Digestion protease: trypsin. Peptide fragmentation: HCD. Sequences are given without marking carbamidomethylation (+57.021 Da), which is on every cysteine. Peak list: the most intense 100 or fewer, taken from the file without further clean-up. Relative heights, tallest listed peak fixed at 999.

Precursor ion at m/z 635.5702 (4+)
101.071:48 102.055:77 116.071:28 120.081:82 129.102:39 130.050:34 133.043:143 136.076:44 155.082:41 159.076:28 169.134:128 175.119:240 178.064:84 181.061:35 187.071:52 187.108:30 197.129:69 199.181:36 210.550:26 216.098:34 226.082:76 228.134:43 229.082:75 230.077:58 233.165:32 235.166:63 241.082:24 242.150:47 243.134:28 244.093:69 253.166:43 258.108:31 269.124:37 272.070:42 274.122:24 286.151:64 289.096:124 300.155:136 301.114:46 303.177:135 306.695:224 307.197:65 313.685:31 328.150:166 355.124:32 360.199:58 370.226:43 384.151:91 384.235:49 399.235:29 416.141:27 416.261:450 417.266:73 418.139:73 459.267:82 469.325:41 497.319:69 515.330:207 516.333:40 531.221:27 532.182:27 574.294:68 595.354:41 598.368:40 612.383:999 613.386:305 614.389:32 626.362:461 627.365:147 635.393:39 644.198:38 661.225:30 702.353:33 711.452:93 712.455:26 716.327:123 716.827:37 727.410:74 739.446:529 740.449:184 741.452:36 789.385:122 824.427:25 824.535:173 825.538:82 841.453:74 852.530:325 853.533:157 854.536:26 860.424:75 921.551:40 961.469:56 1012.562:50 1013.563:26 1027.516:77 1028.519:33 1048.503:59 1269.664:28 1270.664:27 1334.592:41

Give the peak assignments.
175.12 → y1 +R
303.18 → y2 +Q
416.26 → y3 +L
515.33 → y4 +V
612.38 → y5 +P
306.70 → y5^2
727.41 → y6 +D
841.45 → y7 +N
1027.52 → y9 +GE
384.24 → b3 +LRN
497.32 → b4 +I
626.36 → b5 +E
313.69 → b5^2
739.45 → b6 +L
370.23 → b6^2
852.53 → b7 +I
1012.56 → b8 +C
1269.66 → b10 +QE
286.15 → y2-NH3
399.24 → y3-NH3
595.35 → y5-NH3
824.43 → y7-NH3
253.17 → b2-NH3
469.33 → a4
598.37 → a5
711.45 → a6
824.54 → a7
159.08 → int. EG-CO
169.13 → int. PV-CO
187.07 → int. EG
197.13 → int. PV
216.10 → int. EN-CO
226.08 → int. EN-H2O
228.13 → int. NI
230.08 → int. ND
242.15 → int. LQ
243.13 → int. IE
244.09 → int. EN
258.11 → int. QE
274.12 → int. IC
289.10 → int. CQ
301.11 → int. NEG
416.14 → int. GEND
418.14 → int. CQE
531.22 → int. ICQE
532.18 → int. CQEN
101.07 → imm(Q)
102.06 → imm(E)
133.04 → imm(C(cam))
307.20 → y5^2+i
417.27 → y3+i
516.33 → y4+i
613.39 → y5+i
614.39 → y5+2i
627.37 → b5+i
712.46 → a6+i
740.45 → b6+i
741.45 → b6+2i
825.54 → a7+i
853.53 → b7+i
854.54 → b7+2i
1013.56 → b8+i
1028.52 → y9+i
1270.66 → b10+i

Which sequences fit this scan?
LRNIELICQENEGENDPVLQR [near certain, 99%]

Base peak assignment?
The peak at m/z 612.383 comes from y5, that is, the last 5 residues (PVLQR), charge 1+.